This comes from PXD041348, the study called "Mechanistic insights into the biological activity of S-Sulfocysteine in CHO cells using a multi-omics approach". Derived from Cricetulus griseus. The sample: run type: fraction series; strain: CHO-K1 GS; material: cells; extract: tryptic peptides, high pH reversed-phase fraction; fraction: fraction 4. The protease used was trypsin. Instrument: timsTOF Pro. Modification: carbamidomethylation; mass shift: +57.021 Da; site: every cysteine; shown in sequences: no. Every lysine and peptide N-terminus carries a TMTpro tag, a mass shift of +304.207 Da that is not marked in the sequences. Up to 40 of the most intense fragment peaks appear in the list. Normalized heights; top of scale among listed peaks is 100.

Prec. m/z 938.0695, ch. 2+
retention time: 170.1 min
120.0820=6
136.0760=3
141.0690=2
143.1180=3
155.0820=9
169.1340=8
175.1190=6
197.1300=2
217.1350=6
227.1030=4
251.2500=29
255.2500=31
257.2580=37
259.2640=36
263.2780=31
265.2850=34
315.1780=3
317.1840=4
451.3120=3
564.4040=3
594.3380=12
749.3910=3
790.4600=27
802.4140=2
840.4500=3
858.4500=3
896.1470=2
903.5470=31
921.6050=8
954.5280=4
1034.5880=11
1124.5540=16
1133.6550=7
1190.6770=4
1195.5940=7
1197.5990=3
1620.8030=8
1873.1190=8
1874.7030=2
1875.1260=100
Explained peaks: 451.3120: y1 +K, 564.4040: y2 +L, 921.6050: y5 +PFL, 954.5280: b5, 1875.1260: parent, 120.0820: F immonium, 136.0760: Y immonium
Proposed sequence: FPELYPFLLK
P(correct): 0.90
Calculated mass: 1874.1203 Da
Precursor error: +2.2 ppm
Matched intensity: 24%
Cleavages seen: 3 of 9
Neutral mass: 1874.124 Da
Order taken from the database: F1-Y5, P6-L8
Probable co-eluting peptide: STTPVIMVGPGTGIAPFMGFIQER, charge 3, m/z 937.50; its peaks: 175.1190: y1, 594.3380: b3, 749.3910: y6, 790.4600: b5, 903.5470: b6, 1034.5880: b7, 1124.5540: y9, 1133.6550: b8, 1190.6770: b9, 1195.5940: y10